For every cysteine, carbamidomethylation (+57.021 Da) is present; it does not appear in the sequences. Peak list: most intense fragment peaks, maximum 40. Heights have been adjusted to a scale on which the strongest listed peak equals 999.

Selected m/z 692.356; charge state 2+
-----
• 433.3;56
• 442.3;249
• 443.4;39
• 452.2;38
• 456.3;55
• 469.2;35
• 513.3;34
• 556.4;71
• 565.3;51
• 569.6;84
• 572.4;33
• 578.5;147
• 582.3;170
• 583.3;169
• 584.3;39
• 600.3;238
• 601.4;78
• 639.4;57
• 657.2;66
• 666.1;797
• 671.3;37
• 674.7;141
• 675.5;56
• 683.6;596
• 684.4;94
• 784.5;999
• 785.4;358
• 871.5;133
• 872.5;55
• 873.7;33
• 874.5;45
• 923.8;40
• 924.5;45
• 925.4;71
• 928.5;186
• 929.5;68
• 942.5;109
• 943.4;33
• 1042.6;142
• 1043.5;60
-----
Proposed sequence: LDINGSPMNPVAR [confident, 99%]
Formula: C58H98N18O19S; Monoisotopic mass: 1382.6976 Da; Intensity explained: 68%; Stretches of unproven order: L1-D2, P7-M8, P10-R13
Fragment ions: y7 (784.5); parent-H2O^2+ (683.6); y7 iso1 (785.4); y4 (442.3); b6 (600.3); y9 (928.5); b6-H2O (582.3); y11^2+ (578.5); y10 (1042.6); y8 (871.5); b9 (942.5); b6 iso1 (601.4); b9-NH3 (925.4); y5 (556.4); y9 iso1 (929.5); y10 iso1 (1043.5); b4 (456.3); y8 iso1 (872.5); b9-H2O (924.5); y4 iso1 (443.4); b5 (513.3); a6 (572.4); b9 iso1 (943.4)

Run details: Source organism: Eubacterium limosum. Recorded for this sample: strain: ATCC 8486; material: cells; medium: defined medium with 50 mM proline betaine; treatment: growth substrate proline betaine. Proteins were subjected to digestion with trypsin. These spectra were measured on Orbitrap Fusion. Fragment masses are of low resolution, good to about 0.5 m/z.